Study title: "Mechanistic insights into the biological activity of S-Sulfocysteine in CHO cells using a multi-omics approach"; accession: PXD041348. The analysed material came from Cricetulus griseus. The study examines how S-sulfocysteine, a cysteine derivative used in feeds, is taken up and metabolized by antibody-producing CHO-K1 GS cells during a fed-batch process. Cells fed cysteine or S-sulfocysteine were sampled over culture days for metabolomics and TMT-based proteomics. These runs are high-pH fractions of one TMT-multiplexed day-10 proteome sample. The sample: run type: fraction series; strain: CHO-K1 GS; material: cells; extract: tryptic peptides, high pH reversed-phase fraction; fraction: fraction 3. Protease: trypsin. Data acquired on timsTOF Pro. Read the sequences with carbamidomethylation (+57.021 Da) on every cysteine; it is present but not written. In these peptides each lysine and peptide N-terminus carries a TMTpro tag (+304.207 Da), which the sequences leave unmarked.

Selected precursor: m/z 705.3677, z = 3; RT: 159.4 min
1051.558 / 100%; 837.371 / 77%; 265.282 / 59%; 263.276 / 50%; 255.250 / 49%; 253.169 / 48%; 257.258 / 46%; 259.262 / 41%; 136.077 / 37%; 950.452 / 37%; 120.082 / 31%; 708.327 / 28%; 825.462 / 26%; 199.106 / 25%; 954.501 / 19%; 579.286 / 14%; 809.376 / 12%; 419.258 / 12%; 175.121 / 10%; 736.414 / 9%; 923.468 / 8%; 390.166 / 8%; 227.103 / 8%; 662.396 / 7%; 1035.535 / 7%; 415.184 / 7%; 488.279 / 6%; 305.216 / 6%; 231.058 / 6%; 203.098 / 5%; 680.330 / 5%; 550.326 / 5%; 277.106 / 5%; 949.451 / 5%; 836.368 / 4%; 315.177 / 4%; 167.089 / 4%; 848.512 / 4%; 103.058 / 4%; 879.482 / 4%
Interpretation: NCEELIPEYLNFIR (confidence 0.99)
PTMs: only the fixed ones
Chemical formula: C89[13C]7H149N21[15N]2O28S
Specificity: one end was not made by the enzyme
Residues the ladder does not order: L10-I13
Fragment assignments:
1051.558 / 100% "y8"; 837.371 / 77% "b4"; 265.282 / 59% "unknown"; 263.276 / 50% "unknown"; 255.250 / 49% "unknown"; 253.169 / 48% "unknown"; 257.258 / 46% "unknown"; 259.262 / 41% "unknown"; 136.077 / 37% "immonium Y"; 950.452 / 37% "b5"; 120.082 / 31% "immonium F"; 708.327 / 28% "b3"; 825.462 / 26% "y6"; 199.106 / 25% "internal PE-CO"; 954.501 / 19% "y7"; 579.286 / 14% "b2"; 809.376 / 12% "a4"; 419.258 / 12% "b1"; 175.121 / 10% "y1"; 736.414 / 9% "unknown"; 923.468 / 8% "unknown"; 390.166 / 8% "internal PEY"; 227.103 / 8% "internal PE"; 662.396 / 7% "y5"; 1035.535 / 7% "unknown"; 415.184 / 7% "unknown"; 488.279 / 6% "unknown"; 305.216 / 6% "whole tag"; 231.058 / 6% "unknown"; 203.098 / 5% "unknown"; 680.330 / 5% "a3"; 550.326 / 5% "unknown"; 277.106 / 5% "unknown"; 949.451 / 5% "unknown"; 836.368 / 4% "unknown"; 315.177 / 4% "unknown"; 167.089 / 4% "unknown"; 848.512 / 4% "unknown"; 103.058 / 4% "unknown"; 879.482 / 4% "unknown"